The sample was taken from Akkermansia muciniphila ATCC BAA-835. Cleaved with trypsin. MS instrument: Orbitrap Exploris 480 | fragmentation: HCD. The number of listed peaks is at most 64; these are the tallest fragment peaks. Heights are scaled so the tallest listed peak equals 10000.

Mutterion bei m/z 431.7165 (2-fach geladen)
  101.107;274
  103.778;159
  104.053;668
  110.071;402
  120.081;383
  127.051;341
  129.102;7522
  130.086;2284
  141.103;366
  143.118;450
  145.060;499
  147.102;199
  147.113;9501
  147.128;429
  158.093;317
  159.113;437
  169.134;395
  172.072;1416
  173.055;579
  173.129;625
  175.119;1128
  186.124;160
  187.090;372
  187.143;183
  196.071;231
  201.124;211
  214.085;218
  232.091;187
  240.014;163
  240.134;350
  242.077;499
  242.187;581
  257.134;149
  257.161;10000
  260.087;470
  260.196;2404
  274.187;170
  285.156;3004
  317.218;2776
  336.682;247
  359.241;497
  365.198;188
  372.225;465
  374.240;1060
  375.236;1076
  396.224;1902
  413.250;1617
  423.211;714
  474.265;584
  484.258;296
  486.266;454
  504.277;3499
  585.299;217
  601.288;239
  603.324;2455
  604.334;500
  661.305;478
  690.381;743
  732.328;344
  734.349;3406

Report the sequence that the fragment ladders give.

The precursor's neutral mass is 861.418 Da, given m/z 431.7165 and charge 2+.

The y series is read from the C-terminus and starts from water plus a proton (19.018):
y1 175.119: +156.101 = R
y2 274.187: +99.068 = V
y3 375.236: +101.049 = T
y4 504.277: +129.041 = E
y6 690.381: +186.104 = perhaps S + V (order unknown)
Delta (MH+ - last y): 172.04 = perhaps D + G (order unknown)

b series, N-terminal end first, starting from the mass of a proton (1.007):
b2 173.055: +172.048 = perhaps D + G (order unknown)
b3 260.087: +87.032 = S

Between the cleavages of b 260.087 and y 504.277, by the precursor mass: 99.07 = V

Reading, N- to C-terminus: <172.048>SVETVR (unresolved stretches are given as masses).

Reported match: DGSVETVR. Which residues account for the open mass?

172.048: DG, 172.048 by calculation
Whole peptide: calculated 861.419 Da, measured 861.418.

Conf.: confident, 99%
Fragment assignments: 175.119 y1 | 274.187 y2 | 375.236 y3 | 504.277 y4 | 690.381 y6 | 173.055 b2 | 260.087 b3 | 158.093 y1-NH3 | 257.161 y2-NH3 | 486.266 y4-H2O | 365.198 y7-H2O^2+ | 242.077 b3-H2O | 145.060 a2 | 232.091 a3